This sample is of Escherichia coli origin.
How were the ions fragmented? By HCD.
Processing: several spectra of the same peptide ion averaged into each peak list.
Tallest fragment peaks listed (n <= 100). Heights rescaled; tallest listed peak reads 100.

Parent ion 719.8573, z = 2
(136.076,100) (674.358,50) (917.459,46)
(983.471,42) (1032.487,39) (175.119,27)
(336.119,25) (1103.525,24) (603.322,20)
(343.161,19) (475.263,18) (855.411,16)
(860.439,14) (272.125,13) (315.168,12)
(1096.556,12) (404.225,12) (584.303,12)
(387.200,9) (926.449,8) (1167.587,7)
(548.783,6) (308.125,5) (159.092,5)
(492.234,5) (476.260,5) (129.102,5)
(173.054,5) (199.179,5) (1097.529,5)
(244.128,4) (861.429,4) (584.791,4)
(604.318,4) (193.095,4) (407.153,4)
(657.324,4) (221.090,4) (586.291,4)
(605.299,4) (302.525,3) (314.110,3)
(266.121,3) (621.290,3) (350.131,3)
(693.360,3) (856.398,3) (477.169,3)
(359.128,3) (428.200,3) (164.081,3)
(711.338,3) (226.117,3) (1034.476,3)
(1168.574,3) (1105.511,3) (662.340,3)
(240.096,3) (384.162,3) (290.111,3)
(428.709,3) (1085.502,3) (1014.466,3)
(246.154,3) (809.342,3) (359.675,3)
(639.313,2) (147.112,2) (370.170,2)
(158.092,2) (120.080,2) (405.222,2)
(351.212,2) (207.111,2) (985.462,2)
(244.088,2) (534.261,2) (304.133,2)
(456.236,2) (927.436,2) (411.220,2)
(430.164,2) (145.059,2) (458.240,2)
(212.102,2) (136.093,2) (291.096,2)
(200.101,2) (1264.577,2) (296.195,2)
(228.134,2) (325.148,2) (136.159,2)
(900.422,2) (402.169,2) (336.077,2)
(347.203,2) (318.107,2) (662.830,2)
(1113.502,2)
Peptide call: N[Deamidated]GVAIGAHPSFPDR
Conf.: confident
Competing matches: nothing close
Chemical formula: C63H95N19O20 | Bonds covered: 11 of 13 | Species: Escherichia coli
Assignments: [(120.08, "Imm-F"), (145.06, "a2"), (158.09, "y1-NH3"), (173.05, "b2"), (175.12, "y1"), (228.13, "internal GVA"), (244.13, "a3"), (266.12, "internal GAH"), (272.13, "b3"), (315.17, "a4"), (325.15, "b4-H2O"), (343.16, "b4"), (370.17, "y3-NH3"), (387.20, "y3"), (428.20, "y7++"), (428.71, "y7++ M+1"), (456.24, "b5"), (492.23, "y9++"), (534.26, "y4"), (548.78, "y10++"), (584.30, "b7"), (621.29, "y5"), (662.34, "y13++"), (711.34, "precursor-NH3++"), (855.41, "y7"), (926.45, "y8"), (983.47, "y9"), (1096.56, "y10"), (1167.59, "y11"), (1168.57, "y11 M+1"), (1264.58, "b13")]